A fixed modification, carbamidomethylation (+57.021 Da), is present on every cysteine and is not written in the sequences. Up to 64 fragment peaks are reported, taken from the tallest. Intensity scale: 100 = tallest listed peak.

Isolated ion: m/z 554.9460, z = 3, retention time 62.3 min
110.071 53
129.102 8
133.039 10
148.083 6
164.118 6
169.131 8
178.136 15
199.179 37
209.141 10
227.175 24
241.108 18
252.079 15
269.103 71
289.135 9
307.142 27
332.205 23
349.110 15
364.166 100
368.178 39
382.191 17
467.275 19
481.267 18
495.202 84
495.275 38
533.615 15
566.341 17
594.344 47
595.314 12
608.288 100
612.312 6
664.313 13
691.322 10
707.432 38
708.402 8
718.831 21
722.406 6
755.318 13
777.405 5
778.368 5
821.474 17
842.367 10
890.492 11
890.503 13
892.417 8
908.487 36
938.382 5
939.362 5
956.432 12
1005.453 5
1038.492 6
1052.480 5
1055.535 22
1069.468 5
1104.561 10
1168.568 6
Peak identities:
y3	364.166
y5	608.288
y4	495.202
imm. H	110.071
b5	594.344
internal-MHV	368.178
b4	495.275
b6	707.432
a2	199.179
b8	908.487
y2	307.142
b2	227.175
b9	1055.535
y12²⁺	718.831
internal-IMH	382.191
b7	821.474
parent-CH4SO³⁺	533.615
y6	755.318
b8-H2O	890.492
y10-CH4SO	1104.561
y6-CH4SO	691.322
y7	842.367
y2-H2O	289.135
y1-H2O	129.102
y10	1168.568
b9-NH3	1038.492
y8-H2O	938.382
y8-NH3	939.362
y9	1069.468
Shortlist:
- LIMHVINSM[+15.9949]LMGCK, very strong
Formula: C70H123N19O19S4; Monoisotopic mass: 1661.8125 Da; Mass error: +2.2 ppm; Cleavages seen: 10 of 13; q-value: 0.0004; Precursor neutral mass: 1661.816 Da

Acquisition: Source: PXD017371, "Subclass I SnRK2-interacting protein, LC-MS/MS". Sample species: Arabidopsis thaliana. Recorded for this sample: material: seedlings, GFP immunoprecipitate; extract: anti-GFP co-immunoprecipitation. The enzyme used for digestion was trypsin. Which instrument? TripleTOF 5600.